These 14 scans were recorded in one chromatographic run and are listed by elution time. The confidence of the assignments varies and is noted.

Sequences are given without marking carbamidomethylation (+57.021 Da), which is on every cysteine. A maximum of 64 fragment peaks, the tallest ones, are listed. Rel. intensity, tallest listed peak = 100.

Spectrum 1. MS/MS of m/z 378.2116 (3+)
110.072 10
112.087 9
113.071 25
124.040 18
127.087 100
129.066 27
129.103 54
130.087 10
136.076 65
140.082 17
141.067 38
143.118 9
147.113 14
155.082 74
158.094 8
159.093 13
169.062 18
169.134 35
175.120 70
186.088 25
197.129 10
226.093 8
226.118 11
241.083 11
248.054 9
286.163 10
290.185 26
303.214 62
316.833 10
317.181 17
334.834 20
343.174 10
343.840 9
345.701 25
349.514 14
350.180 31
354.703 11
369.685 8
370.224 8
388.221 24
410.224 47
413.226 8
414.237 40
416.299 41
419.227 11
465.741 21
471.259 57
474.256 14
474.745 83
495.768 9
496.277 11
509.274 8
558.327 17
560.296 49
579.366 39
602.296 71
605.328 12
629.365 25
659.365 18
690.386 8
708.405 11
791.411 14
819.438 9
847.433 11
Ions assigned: -
Suggested sequence: no reliable match

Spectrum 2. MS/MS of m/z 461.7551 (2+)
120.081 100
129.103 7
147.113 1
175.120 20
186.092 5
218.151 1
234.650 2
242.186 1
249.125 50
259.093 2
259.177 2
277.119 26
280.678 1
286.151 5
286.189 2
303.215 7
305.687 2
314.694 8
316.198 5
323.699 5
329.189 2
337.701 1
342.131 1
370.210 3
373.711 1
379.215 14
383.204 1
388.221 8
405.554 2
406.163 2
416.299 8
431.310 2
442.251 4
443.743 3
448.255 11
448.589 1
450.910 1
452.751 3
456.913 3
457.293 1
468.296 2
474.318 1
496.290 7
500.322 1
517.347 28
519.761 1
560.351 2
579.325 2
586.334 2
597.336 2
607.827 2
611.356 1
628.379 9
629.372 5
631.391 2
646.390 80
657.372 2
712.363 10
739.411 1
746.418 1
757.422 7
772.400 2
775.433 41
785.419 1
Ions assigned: [(175.120, "y_1"), (303.215, "y_2"), (416.299, "y_3"), (517.347, "y_4"), (259.177, "y_4²⁺"), (646.390, "y_5"), (323.699, "y_5²⁺"), (775.433, "y_6"), (388.221, "y_6²⁺"), (277.119, "b_2"), (406.163, "b_3"), (286.189, "y_2-NH3"), (500.322, "y_4-NH3"), (628.379, "y_5-H2O"), (314.694, "y_5-H2O²⁺"), (757.422, "y_6-H2O"), (379.215, "y_6-H2O²⁺"), (249.125, "a_2"), (452.751, "precursor-H2O²⁺"), (242.186, "LK internal"), (259.093, "EE internal"), (120.081, "immonium F")]
Suggested sequence: FEETLKR (0.95)
Bonds covered: 6 of 6
Organism: Pogona vitticeps
Residues the ladder does not order: none

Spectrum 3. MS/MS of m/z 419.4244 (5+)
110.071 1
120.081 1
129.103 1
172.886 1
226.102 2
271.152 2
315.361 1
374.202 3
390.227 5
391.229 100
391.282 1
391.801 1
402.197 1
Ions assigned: -
Suggested sequence: no confident match

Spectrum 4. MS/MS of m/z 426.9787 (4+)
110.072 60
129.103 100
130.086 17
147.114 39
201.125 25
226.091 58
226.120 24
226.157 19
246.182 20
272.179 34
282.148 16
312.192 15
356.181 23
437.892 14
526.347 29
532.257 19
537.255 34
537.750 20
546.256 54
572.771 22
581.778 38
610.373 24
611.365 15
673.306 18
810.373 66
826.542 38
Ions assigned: [(147.114, "y_1"), (246.182, "y_2"), (272.179, "y_5²⁺"), (673.306, "b_5"), (810.373, "b_6"), (546.256, "b_9²⁺"), (581.778, "b_10²⁺"), (129.103, "y_1-H2O"), (130.086, "y_1-NH3"), (537.255, "b_9-H2O²⁺"), (537.750, "b_9-NH3²⁺"), (572.771, "b_10-H2O²⁺"), (201.125, "TV internal"), (282.148, "PPS internal"), (110.072, "immonium H")]
Suggested sequence: CREQVHPPSAPTVVK (0.90)
Bonds covered: 6 of 14
Organism: Pogona vitticeps
Residues the ladder does not order: C1-V5, P7-S9, P11-V13

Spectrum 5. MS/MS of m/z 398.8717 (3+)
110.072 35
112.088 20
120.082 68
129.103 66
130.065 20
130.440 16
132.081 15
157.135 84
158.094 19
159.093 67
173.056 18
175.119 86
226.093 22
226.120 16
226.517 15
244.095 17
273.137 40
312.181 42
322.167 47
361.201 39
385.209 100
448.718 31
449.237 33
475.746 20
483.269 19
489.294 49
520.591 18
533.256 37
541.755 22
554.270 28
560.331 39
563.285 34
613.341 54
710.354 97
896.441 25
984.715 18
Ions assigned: [(175.119, "y_1"), (312.181, "y_2"), (449.237, "y_3"), (563.285, "y_4"), (710.354, "y_5"), (896.441, "y_6"), (448.718, "y_6²⁺"), (158.094, "y_1-NH3"), (157.135, "a_2"), (110.072, "immonium H"), (112.088, "immonium R-NH3"), (120.082, "immonium F"), (159.093, "immonium W")]
Suggested sequence: LANWFNHHR (0.95)
Bonds covered: 6 of 8
Organism: Pogona vitticeps
Residues the ladder does not order: L1-N3

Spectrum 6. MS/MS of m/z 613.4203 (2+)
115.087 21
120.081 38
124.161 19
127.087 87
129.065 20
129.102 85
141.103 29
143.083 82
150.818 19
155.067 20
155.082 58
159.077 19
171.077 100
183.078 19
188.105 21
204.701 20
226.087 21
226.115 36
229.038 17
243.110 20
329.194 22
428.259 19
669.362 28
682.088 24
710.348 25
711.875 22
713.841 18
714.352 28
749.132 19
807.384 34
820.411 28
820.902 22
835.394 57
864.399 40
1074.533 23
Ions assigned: -
Suggested sequence: no confident match

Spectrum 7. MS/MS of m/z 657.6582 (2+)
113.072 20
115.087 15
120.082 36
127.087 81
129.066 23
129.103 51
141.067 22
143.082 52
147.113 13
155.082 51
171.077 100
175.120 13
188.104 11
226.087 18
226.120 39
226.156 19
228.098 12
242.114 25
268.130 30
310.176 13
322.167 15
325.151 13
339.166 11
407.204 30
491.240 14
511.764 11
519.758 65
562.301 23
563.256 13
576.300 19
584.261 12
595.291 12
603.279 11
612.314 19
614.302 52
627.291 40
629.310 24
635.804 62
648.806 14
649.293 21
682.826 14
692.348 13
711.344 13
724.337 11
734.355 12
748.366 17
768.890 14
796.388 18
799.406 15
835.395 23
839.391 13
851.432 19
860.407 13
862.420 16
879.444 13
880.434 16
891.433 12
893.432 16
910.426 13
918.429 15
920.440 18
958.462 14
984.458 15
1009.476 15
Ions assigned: -
Suggested sequence: not identified

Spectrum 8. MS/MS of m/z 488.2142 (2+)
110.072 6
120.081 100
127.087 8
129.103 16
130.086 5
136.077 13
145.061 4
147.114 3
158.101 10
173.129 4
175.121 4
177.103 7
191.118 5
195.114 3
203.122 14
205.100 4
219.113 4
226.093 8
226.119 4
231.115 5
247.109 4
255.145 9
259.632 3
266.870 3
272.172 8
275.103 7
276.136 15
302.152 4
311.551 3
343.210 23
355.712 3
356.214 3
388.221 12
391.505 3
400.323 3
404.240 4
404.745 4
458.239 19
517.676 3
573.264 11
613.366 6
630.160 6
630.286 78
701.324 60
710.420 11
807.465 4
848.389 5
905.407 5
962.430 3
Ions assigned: -
Suggested sequence: none found

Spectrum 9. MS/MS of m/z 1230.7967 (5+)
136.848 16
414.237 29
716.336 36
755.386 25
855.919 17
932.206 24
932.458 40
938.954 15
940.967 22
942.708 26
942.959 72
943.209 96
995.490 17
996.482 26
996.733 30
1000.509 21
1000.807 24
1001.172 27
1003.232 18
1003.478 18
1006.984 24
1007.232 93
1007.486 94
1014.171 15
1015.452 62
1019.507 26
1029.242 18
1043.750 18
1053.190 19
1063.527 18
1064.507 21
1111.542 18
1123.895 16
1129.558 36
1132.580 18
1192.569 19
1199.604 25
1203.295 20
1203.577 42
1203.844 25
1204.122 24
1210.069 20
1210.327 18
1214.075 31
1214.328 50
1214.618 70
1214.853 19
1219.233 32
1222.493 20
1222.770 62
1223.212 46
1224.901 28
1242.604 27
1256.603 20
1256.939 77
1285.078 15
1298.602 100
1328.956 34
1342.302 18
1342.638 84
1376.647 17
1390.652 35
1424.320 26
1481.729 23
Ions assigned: -
Suggested sequence: not identified

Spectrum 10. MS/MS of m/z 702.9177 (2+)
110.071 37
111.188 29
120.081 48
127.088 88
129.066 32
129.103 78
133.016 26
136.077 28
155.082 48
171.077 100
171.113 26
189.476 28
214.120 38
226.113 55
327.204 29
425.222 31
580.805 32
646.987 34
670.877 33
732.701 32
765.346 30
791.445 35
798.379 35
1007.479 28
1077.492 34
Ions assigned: -
Suggested sequence: no reliable match

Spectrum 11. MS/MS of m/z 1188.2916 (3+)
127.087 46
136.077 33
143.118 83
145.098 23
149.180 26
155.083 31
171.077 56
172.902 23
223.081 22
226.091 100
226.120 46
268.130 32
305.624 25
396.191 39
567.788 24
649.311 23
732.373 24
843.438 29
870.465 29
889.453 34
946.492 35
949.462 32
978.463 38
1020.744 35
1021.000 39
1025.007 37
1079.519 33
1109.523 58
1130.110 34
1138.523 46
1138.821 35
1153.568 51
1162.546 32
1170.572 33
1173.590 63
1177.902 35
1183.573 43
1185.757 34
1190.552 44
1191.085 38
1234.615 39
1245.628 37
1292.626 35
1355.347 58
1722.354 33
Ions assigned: -
Suggested sequence: not identified

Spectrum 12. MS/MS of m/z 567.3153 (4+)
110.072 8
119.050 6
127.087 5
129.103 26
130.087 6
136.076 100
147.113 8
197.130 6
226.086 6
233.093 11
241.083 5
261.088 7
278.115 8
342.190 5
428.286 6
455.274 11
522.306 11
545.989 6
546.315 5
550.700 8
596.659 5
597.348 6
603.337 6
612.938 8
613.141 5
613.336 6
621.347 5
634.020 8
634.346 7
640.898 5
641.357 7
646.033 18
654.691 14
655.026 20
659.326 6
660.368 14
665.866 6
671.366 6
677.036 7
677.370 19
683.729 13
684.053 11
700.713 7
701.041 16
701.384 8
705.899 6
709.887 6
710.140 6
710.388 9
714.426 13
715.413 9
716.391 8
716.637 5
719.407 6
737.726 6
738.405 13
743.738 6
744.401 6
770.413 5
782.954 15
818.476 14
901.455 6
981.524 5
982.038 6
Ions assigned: -
Suggested sequence: none found

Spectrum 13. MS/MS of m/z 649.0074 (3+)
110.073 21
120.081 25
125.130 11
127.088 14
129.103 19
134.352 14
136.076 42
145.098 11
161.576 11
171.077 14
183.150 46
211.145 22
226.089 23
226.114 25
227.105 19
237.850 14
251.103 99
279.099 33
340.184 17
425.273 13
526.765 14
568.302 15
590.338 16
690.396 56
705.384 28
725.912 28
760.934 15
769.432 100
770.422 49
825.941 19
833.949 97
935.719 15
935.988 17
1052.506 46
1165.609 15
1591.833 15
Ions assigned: [(590.338, "y_9²⁺"), (690.396, "y_11²⁺"), (725.912, "y_12²⁺"), (769.432, "y_13²⁺"), (833.949, "y_14²⁺"), (279.099, "b_2"), (129.103, "y_1-H2O"), (251.103, "a_2"), (136.076, "immonium Y")]
Suggested sequence: DYESASLYEIRALMRK (0.90)
Bonds covered: 5 of 15
Residues the ladder does not order: D1-Y2, S6-L7, Y8-K16

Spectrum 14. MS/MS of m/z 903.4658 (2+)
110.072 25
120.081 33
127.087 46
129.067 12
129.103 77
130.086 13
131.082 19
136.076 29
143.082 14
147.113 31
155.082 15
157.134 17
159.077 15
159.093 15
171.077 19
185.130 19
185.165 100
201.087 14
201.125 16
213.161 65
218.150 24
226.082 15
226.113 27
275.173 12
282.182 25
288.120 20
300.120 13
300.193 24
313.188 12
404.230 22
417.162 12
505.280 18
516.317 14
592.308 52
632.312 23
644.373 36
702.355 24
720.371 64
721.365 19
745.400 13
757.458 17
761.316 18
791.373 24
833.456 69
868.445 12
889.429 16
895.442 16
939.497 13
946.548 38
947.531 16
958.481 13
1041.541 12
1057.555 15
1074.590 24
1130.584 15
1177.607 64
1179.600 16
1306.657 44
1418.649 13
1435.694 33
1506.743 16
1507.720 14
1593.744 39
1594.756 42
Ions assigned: -
Suggested sequence: none found

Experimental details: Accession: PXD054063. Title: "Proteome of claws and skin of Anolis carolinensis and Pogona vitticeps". Organisms in this study: Anolis carolinensis and Pogona vitticeps. Recorded for this sample: material: back skin. Enzyme used for proteolysis: trypsin. Instrument and fragmentation method: Orbitrap Exploris 480, HCD.